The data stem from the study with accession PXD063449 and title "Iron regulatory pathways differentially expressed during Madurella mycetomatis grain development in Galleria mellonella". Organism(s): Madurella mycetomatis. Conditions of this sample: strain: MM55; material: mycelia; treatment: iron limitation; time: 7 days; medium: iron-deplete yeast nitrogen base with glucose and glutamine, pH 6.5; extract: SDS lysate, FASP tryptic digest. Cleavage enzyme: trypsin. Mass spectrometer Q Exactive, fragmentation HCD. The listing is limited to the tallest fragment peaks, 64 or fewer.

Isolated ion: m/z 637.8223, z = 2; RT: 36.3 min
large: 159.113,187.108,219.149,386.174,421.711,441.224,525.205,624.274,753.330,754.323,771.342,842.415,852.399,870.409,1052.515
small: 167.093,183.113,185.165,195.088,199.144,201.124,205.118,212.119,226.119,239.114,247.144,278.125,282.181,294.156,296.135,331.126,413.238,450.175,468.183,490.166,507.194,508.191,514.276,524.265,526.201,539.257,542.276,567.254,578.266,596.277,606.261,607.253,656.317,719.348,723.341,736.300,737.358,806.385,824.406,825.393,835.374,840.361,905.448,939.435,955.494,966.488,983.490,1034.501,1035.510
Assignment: FVGHTNDVLSVS
How sure: confident, 99%
Formula: C56H87N15O19 | Calculated monoisotopic mass: 1273.6303 Da | Matched intensity: 60% | Bonds covered: 8 of 11 | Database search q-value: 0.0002 | Cleavage: one end was not made by the enzyme
Explained peaks: int(GH-CO) at 167.093 | int(LS-H2O) at 183.113 | y2-H2O at 187.108 | int(GH) at 195.088 | int(LS) at 201.124 | y2 at 205.118 | a2 at 219.149 | int(HT) at 239.114 | b2 at 247.144 | int(GHT-H2O) at 278.125 | int(VGH) at 294.156 | int(GHT) at 296.135 | int(TND) at 331.126 | b7(2+) at 386.174 | b4 at 441.224 | int(HTND) at 468.183 | a5 at 514.276 | b5-H2O at 524.265 | b5 at 542.276 | b6 at 656.317 | b7-H2O at 753.330 | b7-NH3 at 754.323 | b7 at 771.342 | a8 at 842.415 | b8-H2O at 852.399 | b8 at 870.409 | a9 at 955.494 | b9 at 983.490 | b10-H2O at 1052.515